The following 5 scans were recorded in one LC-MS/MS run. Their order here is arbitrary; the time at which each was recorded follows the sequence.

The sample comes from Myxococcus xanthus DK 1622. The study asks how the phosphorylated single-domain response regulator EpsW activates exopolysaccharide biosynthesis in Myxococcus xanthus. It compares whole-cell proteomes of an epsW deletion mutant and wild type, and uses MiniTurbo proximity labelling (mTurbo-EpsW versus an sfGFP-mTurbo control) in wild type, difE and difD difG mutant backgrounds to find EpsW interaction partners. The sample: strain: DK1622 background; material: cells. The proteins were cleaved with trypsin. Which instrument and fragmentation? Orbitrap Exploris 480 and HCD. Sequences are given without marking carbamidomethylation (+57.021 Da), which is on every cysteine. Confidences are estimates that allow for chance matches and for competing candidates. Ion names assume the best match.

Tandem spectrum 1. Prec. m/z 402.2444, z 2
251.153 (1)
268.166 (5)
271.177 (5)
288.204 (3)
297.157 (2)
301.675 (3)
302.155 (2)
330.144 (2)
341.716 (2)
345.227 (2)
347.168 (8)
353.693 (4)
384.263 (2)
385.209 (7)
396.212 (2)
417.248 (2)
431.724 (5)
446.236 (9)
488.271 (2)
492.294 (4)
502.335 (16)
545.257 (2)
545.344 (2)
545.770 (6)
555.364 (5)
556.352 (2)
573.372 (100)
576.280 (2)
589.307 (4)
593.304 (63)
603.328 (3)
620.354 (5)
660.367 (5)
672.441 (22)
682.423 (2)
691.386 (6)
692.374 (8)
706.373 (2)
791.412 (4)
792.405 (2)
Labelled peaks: 288.204 (y2 +LR) | 502.335 (y4 +TI) | 573.372 (y5 +A) | 672.441 (y6 +V) | 302.155 (b3 +MVA) | 271.177 (y2-NH3) | 384.263 (y3-NH3) | 555.364 (y5-H2O)
Leading candidate: MVATILR [0.98]
RT: 20.4 min

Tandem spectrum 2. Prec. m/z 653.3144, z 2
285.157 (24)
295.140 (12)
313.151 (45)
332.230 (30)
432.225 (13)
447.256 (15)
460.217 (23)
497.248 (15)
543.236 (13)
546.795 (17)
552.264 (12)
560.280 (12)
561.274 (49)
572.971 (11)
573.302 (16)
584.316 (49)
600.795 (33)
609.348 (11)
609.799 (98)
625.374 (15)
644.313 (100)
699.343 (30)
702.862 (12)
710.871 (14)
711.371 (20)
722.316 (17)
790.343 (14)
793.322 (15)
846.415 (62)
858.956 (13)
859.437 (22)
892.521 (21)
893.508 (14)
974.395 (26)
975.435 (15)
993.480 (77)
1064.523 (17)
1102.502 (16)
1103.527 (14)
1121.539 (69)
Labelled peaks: 332.230 (y3 +KGK) | 447.256 (y4 +D) | 584.316 (y5 +H) | 699.343 (y6 +D) | 846.415 (y7 +F) | 993.480 (y8 +F) | 497.248 (y8²⁺) | 1064.523 (y9 +A) | 1121.539 (y10 +G) | 561.274 (y10²⁺) | 609.799 (y11²⁺ +P) | 313.151 (b4) | 460.217 (b5 +F) | 722.316 (b7 +FD) | 974.395 (b9 +HD) | 1102.502 (b10 +K) | 1103.527 (y10-H2O) | 552.264 (y10-H2O²⁺) | 600.795 (y11-H2O²⁺) | 295.140 (b4-H2O) | 543.236 (b10-NH3²⁺) | 285.157 (a4) | 432.225 (a5) | 644.313 (prec-H2O²⁺)
Leading candidate: SPGAFFDHDKGK [0.99]
RT: 13.0 min

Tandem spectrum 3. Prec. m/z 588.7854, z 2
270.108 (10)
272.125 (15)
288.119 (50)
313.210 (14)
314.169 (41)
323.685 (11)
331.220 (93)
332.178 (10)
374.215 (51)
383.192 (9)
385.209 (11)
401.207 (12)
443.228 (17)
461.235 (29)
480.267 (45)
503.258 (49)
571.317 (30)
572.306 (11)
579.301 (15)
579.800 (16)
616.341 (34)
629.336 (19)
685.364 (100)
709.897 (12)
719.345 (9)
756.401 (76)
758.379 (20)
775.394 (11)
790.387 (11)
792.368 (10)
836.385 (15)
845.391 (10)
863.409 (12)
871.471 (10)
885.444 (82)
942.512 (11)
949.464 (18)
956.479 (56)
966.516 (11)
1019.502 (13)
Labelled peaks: 374.215 (y4) | 503.258 (y5 +E) | 616.341 (y6 +L) | 863.409 (y8 +SC) | 314.169 (b3 +IAE) | 401.207 (b4 +S) | 845.391 (y8-H2O) | 383.192 (b4-H2O) | 270.108 (internal AES-H2O) | 288.119 (internal AES)
Leading candidate: IAESCLEGAAR [0.99]
RT: 14.6 min

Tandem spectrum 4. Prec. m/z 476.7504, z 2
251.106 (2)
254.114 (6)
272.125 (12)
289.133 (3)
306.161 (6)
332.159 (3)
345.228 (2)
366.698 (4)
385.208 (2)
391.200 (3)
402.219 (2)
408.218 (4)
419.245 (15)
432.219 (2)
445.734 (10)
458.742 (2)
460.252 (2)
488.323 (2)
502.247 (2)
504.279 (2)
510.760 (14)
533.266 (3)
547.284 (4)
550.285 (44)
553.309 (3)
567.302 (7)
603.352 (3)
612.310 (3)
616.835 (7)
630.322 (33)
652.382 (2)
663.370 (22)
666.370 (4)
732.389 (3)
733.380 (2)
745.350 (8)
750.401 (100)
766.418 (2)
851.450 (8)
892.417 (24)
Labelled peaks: 306.161 (y2 +MR) | 419.245 (y3 +L) | 550.285 (y4 +M) | 663.370 (y5 +I) | 750.401 (y6 +S) | 851.450 (y7 +T) | 289.133 (y2-NH3) | 402.219 (y3-NH3) | 732.389 (y6-H2O) | 733.380 (y6-NH3) | 366.698 (y6-H2O²⁺) | 272.125 (b3-H2O) | 385.208 (b4-H2O)
Leading candidate: TTSIMLMR [0.99]
Likely interfering peptide: VVVLKFDPTQER (3+, m/z 477.60): 432.219 (y3) | 533.266 (y4) | 630.322 (y5) | 745.350 (y6) | 892.417 (y7)
RT: 22.6 min

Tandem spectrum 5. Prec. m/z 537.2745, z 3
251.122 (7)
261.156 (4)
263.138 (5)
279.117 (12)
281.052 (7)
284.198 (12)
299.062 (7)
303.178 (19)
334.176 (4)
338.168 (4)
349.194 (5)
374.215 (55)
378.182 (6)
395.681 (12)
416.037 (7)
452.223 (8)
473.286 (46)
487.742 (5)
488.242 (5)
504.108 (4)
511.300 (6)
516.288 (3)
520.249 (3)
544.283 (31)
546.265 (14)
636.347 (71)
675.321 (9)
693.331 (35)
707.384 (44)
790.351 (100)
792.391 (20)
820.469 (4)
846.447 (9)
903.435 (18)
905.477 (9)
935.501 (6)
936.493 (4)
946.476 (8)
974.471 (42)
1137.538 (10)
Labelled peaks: 303.178 (y3 +AGR) | 374.215 (y4 +A) | 473.286 (y5 +V) | 636.347 (y6 +Y) | 707.384 (y7 +A) | 820.469 (y8 +L) | 935.501 (y9 +D) | 544.283 (b6) | 675.321 (b7 +M) | 338.168 (b7²⁺) | 790.351 (b8 +D) | 395.681 (b8²⁺) | 903.435 (b9 +L) | 452.223 (b9²⁺) | 974.471 (b10 +A) | 487.742 (b10²⁺) | 1137.538 (b11 +Y) | 516.288 (a6) | 946.476 (a10) | 263.138 (internal YV) | 334.176 (internal AYV) | 488.242 (b10²⁺ 13C)
Leading candidate: RTGSAAMDLAYVAAGR [0.99]
RT: 22.6 min